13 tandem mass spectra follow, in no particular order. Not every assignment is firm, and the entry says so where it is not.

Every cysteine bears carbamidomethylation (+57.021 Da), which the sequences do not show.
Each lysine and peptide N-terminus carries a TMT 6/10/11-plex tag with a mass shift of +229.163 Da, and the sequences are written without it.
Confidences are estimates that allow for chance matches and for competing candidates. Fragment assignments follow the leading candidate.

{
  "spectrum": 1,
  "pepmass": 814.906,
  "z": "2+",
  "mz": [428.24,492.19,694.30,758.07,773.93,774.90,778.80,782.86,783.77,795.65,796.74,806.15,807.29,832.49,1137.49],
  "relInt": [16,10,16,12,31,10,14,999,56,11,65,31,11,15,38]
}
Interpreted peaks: no assignments
Sequences that fit: none found

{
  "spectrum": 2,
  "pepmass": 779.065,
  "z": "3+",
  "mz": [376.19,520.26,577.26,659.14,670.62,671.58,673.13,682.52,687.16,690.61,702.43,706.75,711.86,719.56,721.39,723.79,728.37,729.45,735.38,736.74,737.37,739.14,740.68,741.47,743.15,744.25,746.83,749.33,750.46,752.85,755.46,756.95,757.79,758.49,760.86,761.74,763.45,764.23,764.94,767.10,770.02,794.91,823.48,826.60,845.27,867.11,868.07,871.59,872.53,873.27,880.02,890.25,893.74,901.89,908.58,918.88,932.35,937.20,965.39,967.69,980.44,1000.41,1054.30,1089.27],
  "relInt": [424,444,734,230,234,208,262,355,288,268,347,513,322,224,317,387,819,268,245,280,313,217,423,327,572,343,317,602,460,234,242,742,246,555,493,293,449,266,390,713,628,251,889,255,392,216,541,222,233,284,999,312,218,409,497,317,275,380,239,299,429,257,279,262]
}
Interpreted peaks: no assignments
Sequences that fit: not identified

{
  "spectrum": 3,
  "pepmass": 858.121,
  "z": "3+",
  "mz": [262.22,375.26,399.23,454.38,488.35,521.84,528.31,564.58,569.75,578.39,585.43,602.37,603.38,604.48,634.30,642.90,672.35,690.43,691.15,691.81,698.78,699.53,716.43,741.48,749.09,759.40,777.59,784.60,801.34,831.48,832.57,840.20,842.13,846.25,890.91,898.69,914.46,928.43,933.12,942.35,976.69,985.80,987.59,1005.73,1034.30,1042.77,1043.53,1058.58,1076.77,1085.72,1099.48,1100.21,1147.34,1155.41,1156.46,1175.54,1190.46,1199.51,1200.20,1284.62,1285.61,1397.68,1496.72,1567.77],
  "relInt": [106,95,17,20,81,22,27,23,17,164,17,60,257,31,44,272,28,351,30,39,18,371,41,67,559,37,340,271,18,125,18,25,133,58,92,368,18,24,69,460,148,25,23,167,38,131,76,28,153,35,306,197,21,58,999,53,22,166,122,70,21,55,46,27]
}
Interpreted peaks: 262.22 (y2 +SR), 375.26 (y3 +L), 488.35 (y4 +I), 603.38 (y5 +D), 690.43 (y6 +S), 777.59 (y7 +S), 1005.73 (y9 +DL), 1076.77 (y10 +A), 602.37 (b3 +CLV), 716.43 (b4 +N), 831.48 (b5 +D), 928.43 (b6 +P), 521.84 (b7 2+ +N), 578.39 (b8 2+ +I), 1284.62 (b9 +E), 642.90 (b9 2+), 1397.68 (b10 +I), 699.53 (b10 2+), 1496.72 (b11 +V), 749.09 (b11 2+), 1567.77 (b12 +A), 784.60 (b12 2+), 842.13 (b13 2+ +D), 898.69 (b14 2+ +L), 942.35 (b15 2+ +S), 985.80 (b16 2+ +S), 1099.48 (b18 2+ +DI), 1156.46 (b19 2+ +L), 1199.51 (b20 2+ +S), 672.35 (y6-H2O), 759.40 (y7-H2O), 987.59 (y9-H2O), 1058.58 (y10-H2O), 933.12 (b15-H2O 2+), 976.69 (b16-H2O 2+), 1034.30 (b17-H2O 2+), 1147.34 (b19-H2O 2+), 1042.77 (b7 or b17 2+), 604.48 (y5 isotope), 832.57 (b5 isotope), 1285.61 (b9 isotope)
Sequences that fit: {"CLVNDPNIEIVADLSSDILSR": "99%"}
Matched intensity: 86% | Source protein: Phosphoserine aminotransferase (SER1, P33330) | Residues whose order the peaks leave open: C1-V3

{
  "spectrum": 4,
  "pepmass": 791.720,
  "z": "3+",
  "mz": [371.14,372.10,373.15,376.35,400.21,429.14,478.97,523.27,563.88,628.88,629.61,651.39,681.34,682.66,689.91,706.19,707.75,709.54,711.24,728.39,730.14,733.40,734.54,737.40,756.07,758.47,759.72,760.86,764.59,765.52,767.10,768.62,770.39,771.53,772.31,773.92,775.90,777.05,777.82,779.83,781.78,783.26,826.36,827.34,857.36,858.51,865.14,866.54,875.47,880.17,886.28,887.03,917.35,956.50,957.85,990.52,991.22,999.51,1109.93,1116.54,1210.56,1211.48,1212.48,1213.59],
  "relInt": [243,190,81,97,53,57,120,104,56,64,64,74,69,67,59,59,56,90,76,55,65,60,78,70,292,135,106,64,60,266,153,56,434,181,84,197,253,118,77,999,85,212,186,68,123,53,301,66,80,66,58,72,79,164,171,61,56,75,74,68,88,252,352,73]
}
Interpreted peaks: no assignments
Sequences that fit: unassigned

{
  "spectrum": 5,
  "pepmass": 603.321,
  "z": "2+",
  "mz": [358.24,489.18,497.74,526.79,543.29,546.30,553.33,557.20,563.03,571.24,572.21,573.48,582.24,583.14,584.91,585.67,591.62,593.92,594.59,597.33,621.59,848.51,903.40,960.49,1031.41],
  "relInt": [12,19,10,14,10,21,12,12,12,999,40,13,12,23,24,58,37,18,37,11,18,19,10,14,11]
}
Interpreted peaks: no assignments
Sequences that fit: not identified

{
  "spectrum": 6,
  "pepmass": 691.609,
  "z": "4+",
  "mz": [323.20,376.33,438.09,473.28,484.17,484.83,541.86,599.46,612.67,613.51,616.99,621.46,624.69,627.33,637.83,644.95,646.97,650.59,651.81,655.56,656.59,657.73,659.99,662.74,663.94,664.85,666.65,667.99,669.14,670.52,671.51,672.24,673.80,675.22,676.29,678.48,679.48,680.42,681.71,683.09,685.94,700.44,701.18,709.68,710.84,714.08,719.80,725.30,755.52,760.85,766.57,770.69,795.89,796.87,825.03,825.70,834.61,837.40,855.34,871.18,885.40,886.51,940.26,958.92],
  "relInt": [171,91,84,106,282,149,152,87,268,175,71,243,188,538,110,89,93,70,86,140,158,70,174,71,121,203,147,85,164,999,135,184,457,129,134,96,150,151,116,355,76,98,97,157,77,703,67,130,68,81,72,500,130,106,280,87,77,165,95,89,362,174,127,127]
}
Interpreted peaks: 376.33 (y1 +K), 714.08 (y8 2+), 770.69 (y9 2+ +I), 834.61 (y10 2+ +Q), 940.26 (y12 2+ +PN), 627.33 (y12 3+), 725.30 (b4), 885.40 (b5 +C), 886.51 (b5 isotope)
Sequences that fit: {"FSFNCPNQIDNDDPHKK": "99%"}
Matched intensity: 24% | Source protein: Putative glycosyltransferase HOC1 (HOC1, P47124) | Residues whose order the peaks leave open: F1-N4, P6-N7, D10-K16

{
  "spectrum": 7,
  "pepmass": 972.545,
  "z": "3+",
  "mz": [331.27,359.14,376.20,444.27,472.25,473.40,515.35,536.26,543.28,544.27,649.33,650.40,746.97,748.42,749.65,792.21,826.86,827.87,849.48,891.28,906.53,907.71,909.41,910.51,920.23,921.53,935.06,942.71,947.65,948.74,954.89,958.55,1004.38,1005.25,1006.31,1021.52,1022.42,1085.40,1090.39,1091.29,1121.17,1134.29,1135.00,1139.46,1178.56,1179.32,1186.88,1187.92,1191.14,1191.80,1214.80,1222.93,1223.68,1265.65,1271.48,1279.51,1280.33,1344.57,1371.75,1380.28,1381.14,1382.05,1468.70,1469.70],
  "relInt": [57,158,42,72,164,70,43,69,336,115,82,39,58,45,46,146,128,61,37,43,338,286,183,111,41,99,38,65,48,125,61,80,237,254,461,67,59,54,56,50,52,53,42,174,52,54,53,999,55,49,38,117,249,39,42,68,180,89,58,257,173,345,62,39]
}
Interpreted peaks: 376.20 (y1 +K), 536.26 (y2 +C), 649.33 (y3 +L), 748.42 (y4 +V), 849.48 (y5 +T), 906.53 (y6 +G), 1021.52 (y7 +D), 826.86 (y10 2+ +CLK), 947.65 (y12 2+ +LE), 1222.93 (y18 2+), 359.14 (b1 +E), 472.25 (b2 +I), 543.28 (b3 +A), 909.41 (b7), 1005.25 (b14 2+), 1134.29 (b17 2+ +GTV), 444.27 (a2), 515.35 (a3), 473.40 (b2 isotope), 544.27 (b3 isotope), 650.40 (y3 isotope), 910.51 (b7 isotope)
Sequences that fit: {"EIAPPGDLLECLKDGTVLCK": "99%"}
Matched intensity: 33% | Source protein: Transgelin (SCP1, Q08873) | Residues whose order the peaks leave open: P4-D7, L9-E10, C11-K13

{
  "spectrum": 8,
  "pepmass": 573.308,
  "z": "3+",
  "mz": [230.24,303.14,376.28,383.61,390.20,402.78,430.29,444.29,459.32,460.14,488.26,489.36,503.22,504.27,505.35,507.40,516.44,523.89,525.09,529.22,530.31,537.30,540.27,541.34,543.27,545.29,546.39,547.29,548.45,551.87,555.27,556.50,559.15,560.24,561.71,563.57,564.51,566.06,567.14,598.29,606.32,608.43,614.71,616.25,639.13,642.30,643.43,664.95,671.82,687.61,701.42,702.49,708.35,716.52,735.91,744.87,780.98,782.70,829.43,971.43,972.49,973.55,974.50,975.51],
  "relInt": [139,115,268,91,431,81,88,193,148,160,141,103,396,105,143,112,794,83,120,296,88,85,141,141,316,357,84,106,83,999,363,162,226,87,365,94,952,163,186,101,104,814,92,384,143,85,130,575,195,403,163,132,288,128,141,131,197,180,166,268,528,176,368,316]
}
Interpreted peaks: no assignments
Sequences that fit: not identified

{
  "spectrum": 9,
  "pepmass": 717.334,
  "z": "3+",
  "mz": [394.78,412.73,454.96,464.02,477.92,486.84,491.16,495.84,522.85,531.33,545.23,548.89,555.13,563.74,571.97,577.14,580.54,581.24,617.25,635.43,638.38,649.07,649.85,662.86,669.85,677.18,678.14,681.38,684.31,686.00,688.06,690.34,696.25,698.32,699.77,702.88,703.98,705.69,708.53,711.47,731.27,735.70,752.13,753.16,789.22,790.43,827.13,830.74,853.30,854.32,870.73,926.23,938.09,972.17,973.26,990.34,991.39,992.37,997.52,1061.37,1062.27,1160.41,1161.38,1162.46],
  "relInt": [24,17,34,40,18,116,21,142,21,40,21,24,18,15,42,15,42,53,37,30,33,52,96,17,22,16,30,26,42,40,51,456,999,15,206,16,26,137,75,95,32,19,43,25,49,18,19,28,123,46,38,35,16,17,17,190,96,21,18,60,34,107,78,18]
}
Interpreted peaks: 491.16 (y4), 853.30 (y7 +TNM(ox)), 545.23 (y9 2+ +VH), 617.25 (b4), 731.27 (b5 +N), 1061.37 (b9), 531.33 (b9 2+), 699.77 (b12 2+ +VHT), 495.84 (y8 2+ or b8 2+), 990.34 (y8 or b8), 1160.41 (y10 or b10), 711.47 (precursor-H2O 3+), 854.32 (y7 isotope), 1062.27 (b9 isotope)
Sequences that fit: {"GSGWNGSDAVHTNM(ox)TNTR": "99%"}
Matched intensity: 26% | Source protein: 5-oxoprolinase (OXP1, P28273) | Residues whose order the peaks leave open: G1-W4, G6-A9, V10-H11, N13-M14, T15-R18

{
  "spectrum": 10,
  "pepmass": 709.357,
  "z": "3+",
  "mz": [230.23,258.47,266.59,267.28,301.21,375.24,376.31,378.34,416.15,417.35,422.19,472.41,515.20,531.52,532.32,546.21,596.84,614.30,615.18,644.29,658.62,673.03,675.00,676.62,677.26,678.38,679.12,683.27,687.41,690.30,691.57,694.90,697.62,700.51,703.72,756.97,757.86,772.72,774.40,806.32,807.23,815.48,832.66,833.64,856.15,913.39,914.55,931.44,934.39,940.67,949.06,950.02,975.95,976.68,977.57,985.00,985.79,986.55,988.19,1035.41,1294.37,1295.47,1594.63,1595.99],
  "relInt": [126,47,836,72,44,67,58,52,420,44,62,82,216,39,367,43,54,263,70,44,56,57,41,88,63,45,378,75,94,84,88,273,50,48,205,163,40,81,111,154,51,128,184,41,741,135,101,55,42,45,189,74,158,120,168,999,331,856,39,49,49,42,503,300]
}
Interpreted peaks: 532.32 (y2 +KR), 266.59 (y2 2+), 931.44 (y7), 546.21 (y8 2+ +C), 596.84 (y9 2+ +T), 677.26 (y10 2+ +C), 756.97 (y11 2+ +C), 806.32 (y12 2+ +V), 856.15 (y13 2+ +V), 913.39 (y14 2+ +D), 301.21 (b1 +A), 416.15 (b2 +D), 515.20 (b3 +V), 614.30 (b4 +V), 774.40 (b5 +C), 934.39 (b6 +C), 1035.41 (b7 +T), 1594.63 (b13), 976.68 (b14 2+ +K), 687.41 (y4-NH3), 815.48 (y6-NH3), 615.18 (b4 isotope)
Sequences that fit: {"ADVVCCTCVGAGDKR": "99%"}
Matched intensity: 44% | Source protein: ATP-dependent helicase NAM7 (NAM7, P30771) | Residues whose order the peaks leave open: V9-D13

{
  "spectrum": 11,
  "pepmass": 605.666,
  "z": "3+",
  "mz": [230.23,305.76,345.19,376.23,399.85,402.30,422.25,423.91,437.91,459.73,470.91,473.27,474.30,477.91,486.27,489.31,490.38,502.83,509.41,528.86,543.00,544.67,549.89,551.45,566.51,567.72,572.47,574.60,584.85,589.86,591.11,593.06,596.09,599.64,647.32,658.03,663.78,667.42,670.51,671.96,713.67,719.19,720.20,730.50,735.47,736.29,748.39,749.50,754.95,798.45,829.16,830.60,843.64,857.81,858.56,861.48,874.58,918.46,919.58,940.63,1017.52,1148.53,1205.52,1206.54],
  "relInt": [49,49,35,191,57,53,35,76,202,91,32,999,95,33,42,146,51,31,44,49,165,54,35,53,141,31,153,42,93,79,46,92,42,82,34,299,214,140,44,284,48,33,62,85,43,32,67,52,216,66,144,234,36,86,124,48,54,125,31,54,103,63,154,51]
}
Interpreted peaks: 376.23 (y1 +K), 473.27 (y2 +P), 305.76 (y3 2+ +H), 667.42 (y4 +G), 798.45 (y5 +M), 399.85 (y5 2+), 477.91 (y7 2+ +GV), 584.85 (y9 2+ +TL), 647.32 (b3 +CAW), 748.39 (b4 +T), 861.48 (b5 +L), 918.46 (b6 +G), 459.73 (b6 2+), 1017.52 (b7 +V), 509.41 (b7 2+), 1148.53 (b8 +M), 1205.52 (b9 +G), 671.96 (b10 2+ +H), 599.64 (precursor-H2O 3+), 474.30 (y2 isotope), 919.58 (b6 isotope), 1206.54 (b9 isotope)
Sequences that fit: {"CAWTLGVMGHPK": "99%"}
Matched intensity: 45% | Source protein: Thiosulfate sulfurtransferase TUM1 (TUM1, Q08686) | Residues whose order the peaks leave open: C1-W3

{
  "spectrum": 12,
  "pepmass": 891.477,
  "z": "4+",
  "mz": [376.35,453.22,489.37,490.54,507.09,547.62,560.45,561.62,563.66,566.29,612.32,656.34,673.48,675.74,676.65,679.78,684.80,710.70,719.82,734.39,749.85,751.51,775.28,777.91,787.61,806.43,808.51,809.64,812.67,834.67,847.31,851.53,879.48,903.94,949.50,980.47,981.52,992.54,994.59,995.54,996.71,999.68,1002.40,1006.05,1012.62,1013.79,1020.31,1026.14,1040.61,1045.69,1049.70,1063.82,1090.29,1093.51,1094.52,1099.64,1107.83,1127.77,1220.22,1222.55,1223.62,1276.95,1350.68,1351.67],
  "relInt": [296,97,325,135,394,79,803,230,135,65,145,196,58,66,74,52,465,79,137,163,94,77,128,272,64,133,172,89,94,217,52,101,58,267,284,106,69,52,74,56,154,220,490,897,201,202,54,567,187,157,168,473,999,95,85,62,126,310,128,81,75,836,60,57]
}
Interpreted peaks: 376.35 (y1 +K), 489.37 (y2 +L), 560.45 (y3 +A), 673.48 (y4 +I), 787.61 (y5 +N), 1012.62 (y7 +PQ), 507.09 (y7 2+), 563.66 (y8 2+ +L), 684.80 (y11 2+ +GGQ), 1063.82 (y18 2+), 851.53 (b5), 980.47 (b6 +E), 1093.51 (b7 +L), 1222.55 (b8 +E), 1350.68 (b9 +Q), 994.59 (y7-H2O), 996.71 (b15-H2O 2+), 656.34 (y4-NH3 or y10 2+), 490.54 (y2 isotope), 561.62 (y3 isotope), 981.52 (b6 isotope), 1223.62 (b8 isotope), 1351.67 (b9 isotope)
Sequences that fit: {"VMDIYELEQSEGCIISVGGQLPQNIALK": "99%"}
Matched intensity: 35% | Source protein: Carbamoyl phosphate synthase arginine-specific large chain (CPA2, P03965) | Residues whose order the peaks leave open: V1-Y5, E11-V17, G18-Q20, P22-Q23

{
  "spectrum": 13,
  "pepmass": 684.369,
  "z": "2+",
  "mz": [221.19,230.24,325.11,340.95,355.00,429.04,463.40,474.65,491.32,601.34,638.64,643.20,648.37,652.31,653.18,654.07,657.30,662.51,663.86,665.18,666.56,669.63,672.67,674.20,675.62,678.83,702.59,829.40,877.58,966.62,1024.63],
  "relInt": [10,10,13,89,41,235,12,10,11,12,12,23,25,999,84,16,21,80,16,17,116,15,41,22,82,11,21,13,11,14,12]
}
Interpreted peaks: no assignments
Sequences that fit: unidentified

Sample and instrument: Species sampled: Saccharomyces cerevisiae. Reduction (TCEP), alkylation (iodoacetamide), chloroform-methanol cleanup, trypsin digestion, Sep-Pak desalting, TMT 2-plex labelling, basic-pH C18 fractionation into super-fractions, nano-LC C18 on Orbitrap Fusion/Lumos with CID MS2 ion trap and SPS-HCD MS3 (multinotch). Fragment tolerance: 0.5 m/z.